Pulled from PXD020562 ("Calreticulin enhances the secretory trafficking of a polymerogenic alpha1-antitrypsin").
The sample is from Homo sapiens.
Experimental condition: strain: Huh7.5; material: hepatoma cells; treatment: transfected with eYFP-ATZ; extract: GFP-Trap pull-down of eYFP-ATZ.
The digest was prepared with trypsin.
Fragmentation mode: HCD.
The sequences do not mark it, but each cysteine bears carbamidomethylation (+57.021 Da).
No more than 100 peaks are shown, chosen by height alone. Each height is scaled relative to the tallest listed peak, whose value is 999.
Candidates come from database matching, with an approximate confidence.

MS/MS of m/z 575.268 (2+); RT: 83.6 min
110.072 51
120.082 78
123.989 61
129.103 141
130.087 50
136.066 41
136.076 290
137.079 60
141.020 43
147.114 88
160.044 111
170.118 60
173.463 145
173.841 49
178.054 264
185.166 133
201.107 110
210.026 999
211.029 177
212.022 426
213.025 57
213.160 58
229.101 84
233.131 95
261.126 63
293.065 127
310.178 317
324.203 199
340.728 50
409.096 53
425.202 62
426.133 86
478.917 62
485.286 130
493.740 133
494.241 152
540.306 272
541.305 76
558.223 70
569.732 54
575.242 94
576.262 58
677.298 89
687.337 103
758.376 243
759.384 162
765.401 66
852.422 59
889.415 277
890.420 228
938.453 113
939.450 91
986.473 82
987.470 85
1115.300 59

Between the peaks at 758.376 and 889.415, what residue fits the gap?
The match is methionine (M): gap 131.039, residue mass 131.040.

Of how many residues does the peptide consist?
Peptide length = 9 residues.

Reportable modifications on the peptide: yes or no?
No, none to report.

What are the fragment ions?
129.10 y1-H2O, 130.09 y1-NH3, 136.08 Y immonium, 137.08 Y immonium 13C, 147.11 y1, 233.13 a2, 261.13 b2, 310.18 y2, 425.20 y3, 493.74 y8(2+), 494.24 y8(2+) 13C, 677.30 int. PMAYVD, 687.34 y5, 758.38 y6, 759.38 y6 13C, 889.42 y7, 890.42 y7 13C, 986.47 y8, 987.47 y8 13C

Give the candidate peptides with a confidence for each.
YPMAYVDYK (99%)

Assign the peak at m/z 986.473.
m/z 986.473, ion y8, the last 8 residues (PMAYVDYK), charge 1+.